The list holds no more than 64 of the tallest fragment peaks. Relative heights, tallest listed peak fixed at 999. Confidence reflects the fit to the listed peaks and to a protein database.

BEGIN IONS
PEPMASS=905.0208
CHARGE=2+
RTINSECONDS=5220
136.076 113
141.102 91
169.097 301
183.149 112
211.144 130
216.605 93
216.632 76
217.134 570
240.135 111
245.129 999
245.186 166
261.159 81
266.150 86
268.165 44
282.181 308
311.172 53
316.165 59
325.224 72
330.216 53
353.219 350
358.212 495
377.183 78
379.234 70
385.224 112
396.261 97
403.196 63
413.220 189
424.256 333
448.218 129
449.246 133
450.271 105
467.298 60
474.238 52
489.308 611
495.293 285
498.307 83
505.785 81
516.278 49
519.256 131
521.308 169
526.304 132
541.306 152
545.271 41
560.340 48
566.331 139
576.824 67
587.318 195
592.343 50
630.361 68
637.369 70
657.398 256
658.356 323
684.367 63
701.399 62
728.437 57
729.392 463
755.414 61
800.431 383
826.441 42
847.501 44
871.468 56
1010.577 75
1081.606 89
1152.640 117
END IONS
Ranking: {"APLAAAYAAPIAAPAPFLL": "very strong, 99%"}
Theoretical neutral mass: 1808.0236 Da
Error: +1.9 ppm
Matched intensity: 82%
Bonds covered: 14 of 18
Taxon: Hermetia illucens
Interpreted peaks:
m/z 245.129: int. PF
m/z 489.308: y4
m/z 217.134: int. PF-CO
m/z 358.212: int. PFL
m/z 729.392: b8
m/z 800.431: b9
m/z 353.219: b4
m/z 424.256: b5
m/z 658.356: b7
m/z 282.181: b3
m/z 169.097: b2
m/z 495.293: b6
m/z 657.398: y6
m/z 587.318: int. PLAAAY
m/z 413.220: int. PAPF
m/z 521.308: int. PIAAPA
m/z 245.186: y2
m/z 526.304: int. PAPFL
m/z 211.144: int. PL
m/z 1152.640: b13
m/z 136.076: imm. Y
m/z 183.149: int. PL-CO
m/z 240.135: int. AAP
m/z 450.271: int. PIAAP
m/z 396.261: a5
m/z 141.102: a2
m/z 1081.606: b12
m/z 266.150: int. PAP
m/z 261.159: int. FL
m/z 377.183: int. AAAY
m/z 1010.577: b11
m/z 325.224: a4
m/z 630.361: a7
m/z 403.196: int. YAAP
m/z 701.399: a8
m/z 467.298: a6
m/z 316.165: int. APF
m/z 728.437: y7
m/z 311.172: int. AAPA
m/z 560.340: y5

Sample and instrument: Organism(s): Hermetia illucens. Conditions of this sample: material: whole larvae; time: fifth-instar larvae, 24 h after challenge; treatment: untreated control; extract: 8 M urea lysate, ultrafiltration filtrate (peptides). Take into account that no protease digestion was applied to these peptides. Data were collected with HCD fragmentation on Q Exactive HF-X.